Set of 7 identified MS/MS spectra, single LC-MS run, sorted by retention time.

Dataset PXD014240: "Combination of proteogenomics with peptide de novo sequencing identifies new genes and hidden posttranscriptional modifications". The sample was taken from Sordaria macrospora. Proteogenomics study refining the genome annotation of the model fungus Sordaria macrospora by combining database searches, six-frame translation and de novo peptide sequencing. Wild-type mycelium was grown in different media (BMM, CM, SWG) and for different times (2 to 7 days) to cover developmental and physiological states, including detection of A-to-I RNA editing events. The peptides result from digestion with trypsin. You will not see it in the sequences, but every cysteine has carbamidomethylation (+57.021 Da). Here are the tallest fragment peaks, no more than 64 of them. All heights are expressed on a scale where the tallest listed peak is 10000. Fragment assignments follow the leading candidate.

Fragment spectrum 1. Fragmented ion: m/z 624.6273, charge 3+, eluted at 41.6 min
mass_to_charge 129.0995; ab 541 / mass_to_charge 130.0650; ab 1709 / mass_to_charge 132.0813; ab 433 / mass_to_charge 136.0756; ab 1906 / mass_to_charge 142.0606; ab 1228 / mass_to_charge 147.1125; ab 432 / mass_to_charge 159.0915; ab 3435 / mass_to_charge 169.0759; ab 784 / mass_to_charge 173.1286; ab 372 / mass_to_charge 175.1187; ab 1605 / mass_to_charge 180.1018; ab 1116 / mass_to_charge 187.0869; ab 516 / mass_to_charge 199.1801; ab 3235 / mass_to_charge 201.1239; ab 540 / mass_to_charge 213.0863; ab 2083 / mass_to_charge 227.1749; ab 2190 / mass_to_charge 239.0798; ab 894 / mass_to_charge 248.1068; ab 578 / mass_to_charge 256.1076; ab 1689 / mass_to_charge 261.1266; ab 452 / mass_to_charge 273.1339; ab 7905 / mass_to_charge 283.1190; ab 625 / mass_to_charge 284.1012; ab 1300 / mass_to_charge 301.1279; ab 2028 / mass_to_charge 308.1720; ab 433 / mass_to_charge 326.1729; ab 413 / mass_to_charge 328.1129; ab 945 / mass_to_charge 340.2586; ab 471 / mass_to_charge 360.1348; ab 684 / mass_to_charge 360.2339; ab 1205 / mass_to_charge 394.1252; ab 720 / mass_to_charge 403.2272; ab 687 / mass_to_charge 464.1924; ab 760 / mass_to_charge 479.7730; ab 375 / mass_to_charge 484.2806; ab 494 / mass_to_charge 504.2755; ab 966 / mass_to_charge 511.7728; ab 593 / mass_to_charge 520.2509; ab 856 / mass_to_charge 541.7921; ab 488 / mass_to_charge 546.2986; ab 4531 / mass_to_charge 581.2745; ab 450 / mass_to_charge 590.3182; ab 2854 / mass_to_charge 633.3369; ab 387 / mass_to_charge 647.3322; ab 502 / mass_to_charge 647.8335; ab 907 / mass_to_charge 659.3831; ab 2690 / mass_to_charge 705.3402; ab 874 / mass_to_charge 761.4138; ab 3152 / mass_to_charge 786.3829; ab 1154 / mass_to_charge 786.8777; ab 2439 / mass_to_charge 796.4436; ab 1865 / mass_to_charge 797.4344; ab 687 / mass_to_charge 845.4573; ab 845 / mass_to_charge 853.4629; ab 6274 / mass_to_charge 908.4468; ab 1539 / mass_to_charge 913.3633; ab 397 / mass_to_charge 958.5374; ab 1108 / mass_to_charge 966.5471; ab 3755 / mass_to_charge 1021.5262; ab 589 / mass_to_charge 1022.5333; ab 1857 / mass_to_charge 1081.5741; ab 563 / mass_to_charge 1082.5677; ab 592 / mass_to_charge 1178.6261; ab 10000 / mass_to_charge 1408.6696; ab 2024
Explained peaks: 136.08 = immonium Y, 159.09 = immonium W, 175.12 = y1+, 213.09 = internal DP, 273.13 = a2+, 283.12 = b2-H2O+, 284.10 = b2-NH3+, 301.13 = b2+, 308.17 = internal IGH, 326.17 = internal PDI, 328.11 = internal DDP, 360.23 = y3+, 394.13 = internal YDD, 464.19 = b3+, 520.25 = internal PDIGH, 546.30 = y5+, 633.34 = internal PDIGHI, 647.33 = y12++, 659.38 = y6+, 786.38 = y14++, 796.44 = y7+, 853.46 = y8+, 966.55 = y9+, 1081.57 = y10+, 1178.63 = y11+, 1408.67 = y13+
Proposed sequence: NWYDDPDIGHIGEGKR (99%)
Calculated mass: 1870.8598 Da
Explained intensity: 60%
Probable second peptide in the scan: LILM[+15.9949]GSITGQAK (2+, m/z 624.36): 147.11 = y1+, 227.17 = b2+, 340.26 = b3+, 403.23 = y4+, 504.28 = y5+, 761.41 = y8+, 908.45 = y9+

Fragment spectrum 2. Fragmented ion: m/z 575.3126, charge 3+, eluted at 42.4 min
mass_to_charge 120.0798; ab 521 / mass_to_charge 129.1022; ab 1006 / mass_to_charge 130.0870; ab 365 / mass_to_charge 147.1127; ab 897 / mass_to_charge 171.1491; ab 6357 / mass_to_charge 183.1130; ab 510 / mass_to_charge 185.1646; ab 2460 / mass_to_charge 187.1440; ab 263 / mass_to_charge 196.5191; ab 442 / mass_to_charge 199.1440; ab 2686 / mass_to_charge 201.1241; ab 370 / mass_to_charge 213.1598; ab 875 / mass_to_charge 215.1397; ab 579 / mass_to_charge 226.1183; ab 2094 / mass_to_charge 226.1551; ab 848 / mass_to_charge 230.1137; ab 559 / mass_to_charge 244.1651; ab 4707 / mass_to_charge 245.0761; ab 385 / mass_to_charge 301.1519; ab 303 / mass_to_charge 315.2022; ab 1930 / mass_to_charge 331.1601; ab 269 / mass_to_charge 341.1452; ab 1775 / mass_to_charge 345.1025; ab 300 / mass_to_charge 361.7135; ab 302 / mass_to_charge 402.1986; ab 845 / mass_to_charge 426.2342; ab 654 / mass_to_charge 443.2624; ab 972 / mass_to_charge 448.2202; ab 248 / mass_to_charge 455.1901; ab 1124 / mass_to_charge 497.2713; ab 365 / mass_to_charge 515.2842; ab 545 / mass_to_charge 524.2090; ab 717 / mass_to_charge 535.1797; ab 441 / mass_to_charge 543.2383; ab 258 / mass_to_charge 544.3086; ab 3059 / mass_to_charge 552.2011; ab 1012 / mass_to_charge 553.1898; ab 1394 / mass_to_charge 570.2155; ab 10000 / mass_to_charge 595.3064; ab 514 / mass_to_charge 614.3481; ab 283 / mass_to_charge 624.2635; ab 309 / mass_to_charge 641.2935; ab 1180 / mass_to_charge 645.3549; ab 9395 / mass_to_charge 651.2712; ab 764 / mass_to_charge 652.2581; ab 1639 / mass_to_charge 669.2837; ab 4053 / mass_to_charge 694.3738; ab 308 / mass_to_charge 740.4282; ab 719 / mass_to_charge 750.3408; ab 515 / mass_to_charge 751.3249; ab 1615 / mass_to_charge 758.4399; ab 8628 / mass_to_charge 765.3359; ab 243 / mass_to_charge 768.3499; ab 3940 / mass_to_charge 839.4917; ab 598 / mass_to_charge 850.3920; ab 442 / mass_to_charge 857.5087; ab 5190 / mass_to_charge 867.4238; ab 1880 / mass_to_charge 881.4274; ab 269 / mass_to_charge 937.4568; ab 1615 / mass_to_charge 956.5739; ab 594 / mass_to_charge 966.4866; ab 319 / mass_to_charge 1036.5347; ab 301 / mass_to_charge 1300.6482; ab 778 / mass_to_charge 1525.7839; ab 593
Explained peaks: 129.10 = y1-H2O+, 130.09 = y1-NH3+, 147.11 = y1+, 171.15 = a2+, 185.16 = internal VL-CO, 187.14 = internal LT-CO, 199.14 = b2+, 213.16 = internal VL, 215.14 = internal LT, 226.12 = internal PQ, 226.16 = y2-H2O+, 230.11 = internal TQ, 244.17 = y2+, 301.15 = internal TQA, 315.20 = y3+, 331.16 = internal TTQ, 341.15 = internal PQD, 345.10 = internal DND, 402.20 = internal TTQA, 426.23 = y4-NH3+, 443.26 = y4+, 455.19 = internal PQDN, 544.31 = y5+, 570.22 = internal PQDND, 645.35 = y6+, 669.28 = internal PQDNDV, 740.43 = y7-H2O+, 750.34 = b7-H2O+, 751.32 = b7-NH3+, 758.44 = y7+, 768.35 = b7+, 839.49 = y8-H2O+, 850.39 = b8-NH3+, 857.51 = y8+, 867.42 = b8+, 956.57 = y9+, 966.49 = b9+, 1525.78 = y14+
Proposed sequence: VVPQDNDVVLTTQAPK (99%)
Calculated mass: 1722.9152 Da
Explained intensity: 84%

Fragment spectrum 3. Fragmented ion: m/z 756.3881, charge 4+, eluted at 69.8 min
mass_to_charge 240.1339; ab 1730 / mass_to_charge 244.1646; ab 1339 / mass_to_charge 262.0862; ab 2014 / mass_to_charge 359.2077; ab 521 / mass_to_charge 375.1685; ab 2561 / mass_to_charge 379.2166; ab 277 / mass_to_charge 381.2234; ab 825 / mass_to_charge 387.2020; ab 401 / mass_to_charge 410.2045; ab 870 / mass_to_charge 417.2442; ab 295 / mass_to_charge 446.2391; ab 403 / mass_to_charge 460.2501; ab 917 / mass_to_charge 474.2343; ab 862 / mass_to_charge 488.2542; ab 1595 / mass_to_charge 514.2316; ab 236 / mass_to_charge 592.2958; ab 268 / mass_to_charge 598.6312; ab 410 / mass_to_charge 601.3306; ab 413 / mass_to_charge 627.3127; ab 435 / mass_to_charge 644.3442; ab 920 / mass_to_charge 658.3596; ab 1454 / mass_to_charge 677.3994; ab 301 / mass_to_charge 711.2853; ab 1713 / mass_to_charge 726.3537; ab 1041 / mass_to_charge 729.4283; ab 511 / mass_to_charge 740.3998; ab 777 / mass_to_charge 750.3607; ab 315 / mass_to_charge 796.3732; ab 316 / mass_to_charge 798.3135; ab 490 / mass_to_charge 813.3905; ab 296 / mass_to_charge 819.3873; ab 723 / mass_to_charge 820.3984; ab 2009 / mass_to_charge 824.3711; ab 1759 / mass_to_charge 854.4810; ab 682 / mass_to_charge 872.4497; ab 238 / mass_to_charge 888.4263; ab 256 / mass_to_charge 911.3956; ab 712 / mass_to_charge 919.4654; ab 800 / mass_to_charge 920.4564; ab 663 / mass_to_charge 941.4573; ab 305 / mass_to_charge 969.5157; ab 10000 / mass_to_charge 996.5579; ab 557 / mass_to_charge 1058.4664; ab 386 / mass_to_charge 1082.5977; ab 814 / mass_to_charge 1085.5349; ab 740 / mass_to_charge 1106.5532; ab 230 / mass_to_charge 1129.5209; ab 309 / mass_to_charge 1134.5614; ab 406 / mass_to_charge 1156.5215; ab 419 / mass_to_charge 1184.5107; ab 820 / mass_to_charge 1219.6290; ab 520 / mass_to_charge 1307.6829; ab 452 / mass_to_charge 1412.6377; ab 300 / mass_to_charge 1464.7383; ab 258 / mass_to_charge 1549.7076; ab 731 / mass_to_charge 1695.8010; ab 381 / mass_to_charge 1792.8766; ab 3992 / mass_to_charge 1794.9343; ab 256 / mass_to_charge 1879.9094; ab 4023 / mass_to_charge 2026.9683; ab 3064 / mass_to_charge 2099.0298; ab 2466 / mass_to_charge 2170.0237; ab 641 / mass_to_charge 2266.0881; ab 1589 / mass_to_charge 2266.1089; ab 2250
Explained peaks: 240.13 = internal PAA, 244.16 = y2+, 262.09 = b2+, 375.17 = b3+, 381.22 = y3+, 387.20 = internal PAAF, 474.23 = internal PAAFS, 488.25 = b4+, 601.33 = b5+, 627.31 = y17+++, 658.36 = b6+, 726.35 = internal PSYIQH, 740.40 = b7-NH3+, 854.48 = b8+, 872.45 = y7+, 888.43 = y16-NH3++, 969.52 = y8+, 996.56 = b10+, 1082.60 = y9+, 1464.74 = y13+, 1695.80 = y15+, 1792.88 = y16+, 1879.91 = y17+, 2026.97 = y18+, 2266.11 = y21+
Proposed sequence: NM[+15.9949]LIIGVPAAFSPACSASHIPSYIQHPK (99%)
Calculated mass: 3021.5205 Da
Explained intensity: 61%

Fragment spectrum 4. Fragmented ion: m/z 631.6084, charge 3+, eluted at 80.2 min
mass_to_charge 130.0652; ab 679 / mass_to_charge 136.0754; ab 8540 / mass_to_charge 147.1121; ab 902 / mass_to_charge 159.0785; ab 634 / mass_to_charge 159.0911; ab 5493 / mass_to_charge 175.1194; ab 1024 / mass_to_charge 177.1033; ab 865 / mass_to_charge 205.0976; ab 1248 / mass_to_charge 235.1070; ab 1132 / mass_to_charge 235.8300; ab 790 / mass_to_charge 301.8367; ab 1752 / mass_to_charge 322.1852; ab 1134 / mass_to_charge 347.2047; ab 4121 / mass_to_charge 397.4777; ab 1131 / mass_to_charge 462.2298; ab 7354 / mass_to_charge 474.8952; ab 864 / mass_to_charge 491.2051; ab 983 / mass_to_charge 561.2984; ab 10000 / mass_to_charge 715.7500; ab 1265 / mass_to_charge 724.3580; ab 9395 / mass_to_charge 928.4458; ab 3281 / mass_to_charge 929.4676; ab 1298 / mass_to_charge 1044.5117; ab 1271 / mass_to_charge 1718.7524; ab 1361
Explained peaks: 136.08 = immonium Y, 159.09 = immonium W, 175.12 = y1+, 177.10 = internal FG-CO, 205.10 = internal FG, 347.20 = y3+, 462.23 = y4+, 561.30 = y5+, 724.36 = y6+, 928.45 = y8+
Proposed sequence: DSWDFGEGAGFYVDATR (90%)
Calculated mass: 1891.8013 Da
Explained intensity: 77%

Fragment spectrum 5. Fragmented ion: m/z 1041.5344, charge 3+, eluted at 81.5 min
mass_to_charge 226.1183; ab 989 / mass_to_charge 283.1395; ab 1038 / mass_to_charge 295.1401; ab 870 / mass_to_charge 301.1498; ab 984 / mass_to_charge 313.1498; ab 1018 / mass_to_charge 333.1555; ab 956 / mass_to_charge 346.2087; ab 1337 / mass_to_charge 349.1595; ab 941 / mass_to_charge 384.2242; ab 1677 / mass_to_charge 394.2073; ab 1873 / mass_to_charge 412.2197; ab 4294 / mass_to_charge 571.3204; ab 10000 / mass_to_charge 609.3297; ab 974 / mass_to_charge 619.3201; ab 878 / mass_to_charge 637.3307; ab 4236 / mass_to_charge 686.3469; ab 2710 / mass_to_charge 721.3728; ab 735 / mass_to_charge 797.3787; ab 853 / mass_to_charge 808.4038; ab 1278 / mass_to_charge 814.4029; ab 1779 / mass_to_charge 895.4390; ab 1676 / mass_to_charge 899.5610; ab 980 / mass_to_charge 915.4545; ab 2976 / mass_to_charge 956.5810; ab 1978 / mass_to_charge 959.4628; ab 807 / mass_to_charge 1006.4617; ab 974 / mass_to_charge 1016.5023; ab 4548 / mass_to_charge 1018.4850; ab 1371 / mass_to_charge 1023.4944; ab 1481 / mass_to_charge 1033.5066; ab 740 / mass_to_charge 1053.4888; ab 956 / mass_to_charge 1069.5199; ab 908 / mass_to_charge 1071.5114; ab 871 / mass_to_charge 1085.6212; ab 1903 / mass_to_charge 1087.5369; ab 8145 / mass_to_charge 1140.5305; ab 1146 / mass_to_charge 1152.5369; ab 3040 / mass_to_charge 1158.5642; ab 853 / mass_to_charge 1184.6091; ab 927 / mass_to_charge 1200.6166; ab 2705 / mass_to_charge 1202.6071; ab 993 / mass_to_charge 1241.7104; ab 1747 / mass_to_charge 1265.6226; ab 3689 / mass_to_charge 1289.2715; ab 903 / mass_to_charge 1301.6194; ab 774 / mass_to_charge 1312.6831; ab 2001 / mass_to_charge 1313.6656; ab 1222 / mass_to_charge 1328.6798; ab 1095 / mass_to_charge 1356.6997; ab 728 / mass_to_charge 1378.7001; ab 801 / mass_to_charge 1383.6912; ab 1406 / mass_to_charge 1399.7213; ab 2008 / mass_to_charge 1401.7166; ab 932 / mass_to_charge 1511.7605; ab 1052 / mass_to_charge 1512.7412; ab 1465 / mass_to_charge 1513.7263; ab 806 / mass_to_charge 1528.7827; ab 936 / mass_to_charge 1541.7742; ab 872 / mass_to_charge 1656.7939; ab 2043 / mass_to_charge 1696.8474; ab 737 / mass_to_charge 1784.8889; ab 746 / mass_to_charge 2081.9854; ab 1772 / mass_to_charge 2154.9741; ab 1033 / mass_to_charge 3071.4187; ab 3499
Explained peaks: 226.12 = internal PQ, 295.14 = b4-H2O+, 313.15 = b4+, 346.21 = y3+, 384.22 = a5+, 394.21 = b5-H2O+, 412.22 = b5+, 571.32 = y5+, 619.32 = b8-H2O+, 637.33 = b8+, 686.35 = y6+, 797.38 = y7-NH3+, 814.40 = y7+, 915.45 = y8+, 1016.50 = y9+, 1069.52 = y10-H2O+, 1087.54 = y10+, 1200.62 = y11+, 1328.68 = y12+, 1399.72 = y13+
Proposed sequence: GASPVPGAPADLSAGSFLQAQLATTQDPQAQK (90%)
Calculated mass: 3121.5680 Da
Explained intensity: 49%
Probable second peptide in the scan: IDVGYTAHPTM[+15.9949]VGPDELAGVEGPLSITAAVK (3+, m/z 1042.20): 899.56 = y9+, 956.58 = y10+, 1085.62 = y11+, 1241.71 = y13+, 1301.62 = b12+

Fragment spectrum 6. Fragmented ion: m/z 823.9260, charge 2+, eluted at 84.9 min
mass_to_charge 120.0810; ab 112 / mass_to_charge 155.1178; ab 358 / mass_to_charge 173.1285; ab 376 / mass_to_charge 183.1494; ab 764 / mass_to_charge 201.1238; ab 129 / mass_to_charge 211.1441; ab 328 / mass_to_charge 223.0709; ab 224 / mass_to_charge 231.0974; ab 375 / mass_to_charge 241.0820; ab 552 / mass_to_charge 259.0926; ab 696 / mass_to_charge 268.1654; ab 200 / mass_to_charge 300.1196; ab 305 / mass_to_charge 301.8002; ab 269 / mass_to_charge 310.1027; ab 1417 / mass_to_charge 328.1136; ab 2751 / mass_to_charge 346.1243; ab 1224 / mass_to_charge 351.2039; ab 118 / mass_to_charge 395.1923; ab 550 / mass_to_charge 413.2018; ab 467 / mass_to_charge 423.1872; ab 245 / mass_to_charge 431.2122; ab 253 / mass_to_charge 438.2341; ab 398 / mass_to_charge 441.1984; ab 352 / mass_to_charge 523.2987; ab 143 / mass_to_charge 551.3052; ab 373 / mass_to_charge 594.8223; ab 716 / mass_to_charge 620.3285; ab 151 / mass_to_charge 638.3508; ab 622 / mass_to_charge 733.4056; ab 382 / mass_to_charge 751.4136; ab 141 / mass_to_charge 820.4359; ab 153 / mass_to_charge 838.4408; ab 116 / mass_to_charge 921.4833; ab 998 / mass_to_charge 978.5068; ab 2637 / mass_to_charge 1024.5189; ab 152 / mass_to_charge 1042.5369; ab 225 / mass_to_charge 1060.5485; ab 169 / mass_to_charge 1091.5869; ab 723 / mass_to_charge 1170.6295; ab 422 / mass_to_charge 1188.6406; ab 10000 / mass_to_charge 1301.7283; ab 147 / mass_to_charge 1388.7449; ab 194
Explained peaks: 120.08 = immonium F, 173.13 = internal SI-CO, 183.15 = internal IP-CO, 201.12 = internal SI, 211.14 = internal IP, 231.10 = a2+, 241.08 = b2-H2O+, 259.09 = b2+, 268.17 = internal PLG, 328.11 = b3-H2O+, 346.12 = b3+, 351.20 = y3+, 438.23 = y4+, 441.20 = b4-H2O+, 594.82 = y11++, 638.35 = y6+, 921.48 = y8+, 978.51 = y9+, 1091.59 = y10+, 1170.63 = y11-H2O+, 1188.64 = y11+, 1301.73 = y12+, 1388.74 = y13+
Proposed sequence: EESIPLGPWSISGFK (99%)
Calculated mass: 1645.8352 Da
Explained intensity: 80%

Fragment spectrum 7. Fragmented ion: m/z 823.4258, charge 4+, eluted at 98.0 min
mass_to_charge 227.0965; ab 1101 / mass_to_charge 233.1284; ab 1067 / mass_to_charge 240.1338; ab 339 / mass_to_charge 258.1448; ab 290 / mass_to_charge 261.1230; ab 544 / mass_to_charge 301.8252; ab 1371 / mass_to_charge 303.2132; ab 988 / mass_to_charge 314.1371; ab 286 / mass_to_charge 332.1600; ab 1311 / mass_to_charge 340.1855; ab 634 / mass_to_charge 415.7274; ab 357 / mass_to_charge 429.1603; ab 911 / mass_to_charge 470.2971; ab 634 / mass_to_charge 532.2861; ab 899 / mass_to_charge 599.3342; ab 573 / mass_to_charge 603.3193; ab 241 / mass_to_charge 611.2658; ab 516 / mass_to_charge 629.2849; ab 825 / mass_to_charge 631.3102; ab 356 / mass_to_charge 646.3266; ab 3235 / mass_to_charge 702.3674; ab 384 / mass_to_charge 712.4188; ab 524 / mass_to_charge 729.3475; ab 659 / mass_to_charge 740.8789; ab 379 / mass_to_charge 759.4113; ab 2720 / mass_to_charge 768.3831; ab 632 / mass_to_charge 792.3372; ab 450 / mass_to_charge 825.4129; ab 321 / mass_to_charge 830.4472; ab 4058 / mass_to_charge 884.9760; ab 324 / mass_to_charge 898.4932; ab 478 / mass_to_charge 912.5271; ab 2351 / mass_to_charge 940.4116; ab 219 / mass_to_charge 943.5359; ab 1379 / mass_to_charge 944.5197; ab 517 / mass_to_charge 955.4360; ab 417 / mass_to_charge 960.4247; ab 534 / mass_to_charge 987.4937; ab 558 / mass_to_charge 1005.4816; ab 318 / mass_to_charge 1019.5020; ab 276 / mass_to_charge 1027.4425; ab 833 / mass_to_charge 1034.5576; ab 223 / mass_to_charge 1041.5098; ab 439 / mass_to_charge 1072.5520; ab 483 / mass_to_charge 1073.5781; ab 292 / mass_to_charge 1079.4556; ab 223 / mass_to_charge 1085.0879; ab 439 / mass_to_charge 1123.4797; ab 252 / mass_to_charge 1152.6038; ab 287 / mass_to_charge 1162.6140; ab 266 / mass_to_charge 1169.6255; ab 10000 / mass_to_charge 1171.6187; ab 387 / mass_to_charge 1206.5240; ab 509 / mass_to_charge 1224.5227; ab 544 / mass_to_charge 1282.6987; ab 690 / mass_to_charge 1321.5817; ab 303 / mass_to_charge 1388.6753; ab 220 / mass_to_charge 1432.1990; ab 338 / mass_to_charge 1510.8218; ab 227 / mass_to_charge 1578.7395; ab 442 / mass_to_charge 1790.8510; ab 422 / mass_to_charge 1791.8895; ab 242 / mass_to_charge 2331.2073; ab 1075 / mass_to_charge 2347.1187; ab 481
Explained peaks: 233.13 = internal PY-CO, 240.13 = internal EK-H2O, 258.14 = internal EK, 261.12 = internal PY, 303.21 = y2+, 332.16 = b3+, 340.19 = internal LPE, 415.73 = y7++, 429.16 = internal PSED, 470.30 = internal KEVL, 532.29 = y4+, 646.33 = y5+, 759.41 = y6+, 830.45 = y7+, 943.54 = y8+, 955.44 = b16++, 960.42 = b9+, 1041.51 = y26+++, 1123.48 = b10+, 1152.60 = y10-NH3+, 1169.63 = y10+, 1206.52 = b11-H2O+, 1224.52 = b11+, 1282.70 = y11+, 1510.82 = y13+, 2331.21 = y19+
Proposed sequence: APYPSEDSIYTWLEKEVLPEIAINNDRK (90%)
Calculated mass: 3289.6507 Da
Explained intensity: 64%